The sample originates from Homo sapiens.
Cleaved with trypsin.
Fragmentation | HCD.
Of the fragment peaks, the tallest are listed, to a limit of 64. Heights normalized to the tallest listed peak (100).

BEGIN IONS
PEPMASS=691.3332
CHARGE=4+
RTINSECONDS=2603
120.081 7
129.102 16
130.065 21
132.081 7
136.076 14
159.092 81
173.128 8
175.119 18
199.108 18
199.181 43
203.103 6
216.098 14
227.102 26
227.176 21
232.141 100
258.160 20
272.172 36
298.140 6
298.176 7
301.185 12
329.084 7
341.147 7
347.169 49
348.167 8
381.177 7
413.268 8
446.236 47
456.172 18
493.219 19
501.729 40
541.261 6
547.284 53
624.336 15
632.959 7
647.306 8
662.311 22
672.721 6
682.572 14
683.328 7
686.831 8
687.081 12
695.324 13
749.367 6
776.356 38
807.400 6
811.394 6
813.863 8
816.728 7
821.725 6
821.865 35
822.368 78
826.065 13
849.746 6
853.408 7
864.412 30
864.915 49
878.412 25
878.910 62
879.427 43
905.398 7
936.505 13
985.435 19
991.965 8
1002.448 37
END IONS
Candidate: [Carbamyl]-LLDSLEPPGEPGPSTNIPENDTVDGR 0.90
Modified residues: carbamylation on the N-terminus
Elemental formula: C116H184N32O46
Monoisotopic mass: 2761.3042 Da
Intensity explained: 36%
Backbone bonds with an ion: 9 of 25
Source protein: Protein TFG (TFG, Q92734)
Taxon: Homo sapiens
Neutral mass: 2761.304 Da
Interpreted peaks: 232.141 y2 | 547.284 y5 | 347.169 y3 | 446.236 y4 | 501.729 y9^2 | 776.356 y7 | 1002.448 y9 | 662.311 y6 | 493.219 y9-NH3^2 | 456.172 internal-PEND | 175.119 y1 | 129.102 a1 | 687.081 parent-NH3^4 | 686.831 parent-H2O^4 | 341.147 internal-PEN | 381.177 internal-EPPG | 905.398 y8